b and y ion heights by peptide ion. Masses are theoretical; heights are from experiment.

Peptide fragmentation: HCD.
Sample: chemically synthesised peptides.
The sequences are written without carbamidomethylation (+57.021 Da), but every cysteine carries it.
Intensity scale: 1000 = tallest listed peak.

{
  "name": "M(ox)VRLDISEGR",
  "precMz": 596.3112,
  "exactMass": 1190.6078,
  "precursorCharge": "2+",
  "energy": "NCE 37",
  "mz": [175.119,232.140,247.111,361.183,403.212,448.215,473.259,522.793,561.299,631.323,676.326,744.407,789.410,831.439,960.482,1017.503],
  "rel": [329,1000,43,57,43,214,71,343,900,271,386,43,486,57,100,29],
  "ion": ["y1","y2","b2","y3","b3","y4","y8^2","y9^2","y5","b5","y6","b6","y7","b7","b8","b9"]
}

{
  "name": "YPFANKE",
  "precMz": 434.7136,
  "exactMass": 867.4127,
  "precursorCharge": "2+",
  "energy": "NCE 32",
  "mz": [148.060,261.123,276.155,353.182,390.198,408.192,461.235,593.272,608.304,705.357],
  "rel": [156,117,234,1000,221,26,455,13,688,325],
  "ion": ["y1","b2","y2","y6^2","y3","b3","y4","b5","y5","y6"]
}

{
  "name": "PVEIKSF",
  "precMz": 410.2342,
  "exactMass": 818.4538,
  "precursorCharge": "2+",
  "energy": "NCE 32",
  "mz": [166.086,197.128,253.118,326.171,381.213,439.255,494.297,623.340,722.408],
  "rel": [520,790,310,1000,910,90,300,300,190],
  "ion": ["y1","b2","y2","b3","y3","b4","y4","y5","y6"]
}

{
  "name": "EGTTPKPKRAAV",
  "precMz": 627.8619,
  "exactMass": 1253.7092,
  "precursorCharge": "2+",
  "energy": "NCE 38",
  "mz": [187.071,288.119,385.256,433.782,484.306,563.341,569.322,641.409,769.504,866.557,967.605],
  "rel": [50,60,70,160,110,70,80,790,100,1000,100],
  "ion": ["b2","b3","y7^2","y8^2","y9^2","y11^2","b11^2","y6","y7","y8","y9"]
}

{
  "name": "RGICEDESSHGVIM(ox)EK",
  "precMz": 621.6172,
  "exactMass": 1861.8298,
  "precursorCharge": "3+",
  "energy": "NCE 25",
  "mz": [415.215,502.247,566.769,586.243,614.754,616.287,664.288,692.365,720.830,731.314,858.869,1034.421],
  "rel": [500,250,750,500,500,1000,250,750,250,500,500,250],
  "ion": ["y7^2","y9^2","y10^2","b10^2","b11^2","b5","b12^2","y6","b13^2","b6","b15^2","b9"]
}

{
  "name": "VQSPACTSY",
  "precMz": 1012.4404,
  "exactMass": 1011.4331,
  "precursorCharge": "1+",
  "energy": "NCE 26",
  "mz": [228.134,315.166,483.256,530.192,601.229,643.287,698.281,744.334,785.313,831.367,913.372],
  "rel": [40,50,70,110,10,140,1000,150,680,90,30],
  "ion": ["b2","b3","b5","y4","y5","b6","y6","b7","y7","b8","y8"]
}

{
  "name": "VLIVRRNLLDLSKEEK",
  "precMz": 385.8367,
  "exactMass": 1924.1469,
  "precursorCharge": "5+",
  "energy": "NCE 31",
  "mz": [147.113,213.160,267.150,276.155,310.666,367.208,405.198,533.293,596.880,620.325,848.436],
  "rel": [846,154,154,539,308,923,615,692,231,1000,77],
  "ion": ["y1","b2","y4^2","y2","y5^2","y6^2","y3","y4","b10^2","y5","y7"]
}

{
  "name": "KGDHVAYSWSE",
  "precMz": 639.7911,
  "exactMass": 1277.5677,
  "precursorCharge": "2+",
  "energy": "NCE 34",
  "mz": [148.060,235.092,269.143,301.151,304.661,386.193,421.172,429.709,438.210,508.204,522.749,537.278,566.265,608.315,771.378,858.410,1044.490,1131.522],
  "rel": [560,1000,20,50,50,60,50,90,120,20,40,200,20,140,140,220,80,20],
  "ion": ["y1","y2","b5^2","b3","b6^2","b7^2","y3","b8^2","b4","y4","b9^2","b5","b10^2","b6","b7","b8","b9","b10"]
}

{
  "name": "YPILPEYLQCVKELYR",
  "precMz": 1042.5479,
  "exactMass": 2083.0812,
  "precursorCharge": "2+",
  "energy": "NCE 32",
  "mz": [175.119,261.123,374.207,451.266,487.292,580.309,686.358,708.404,713.387,750.879,799.406,807.472,855.948,876.450,912.490,961.016,967.503,1095.562,1208.646,1371.709,1500.752,1597.804,1710.888,1823.972],
  "rel": [40,210,220,30,170,30,40,30,20,10,350,20,150,10,20,60,70,100,90,70,50,1000,100,50],
  "ion": ["y1","b2","b3","y3","b4","y4","y10^2","y5","b6","y11^2","y12^2","y6","y13^2","b7","y14^2","y15^2","y7","y8","y9","y10","y11","y12","y13","y14"]
}

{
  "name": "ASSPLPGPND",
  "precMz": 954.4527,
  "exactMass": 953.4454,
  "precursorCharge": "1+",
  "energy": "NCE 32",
  "mz": [248.088,343.161,345.140,402.162,456.245,499.215,612.299,709.352,796.384],
  "rel": [20,20,240,100,10,1000,20,50,20],
  "ion": ["y2","b4","y3","y4","b5","y5","y6","y7","y8"]
}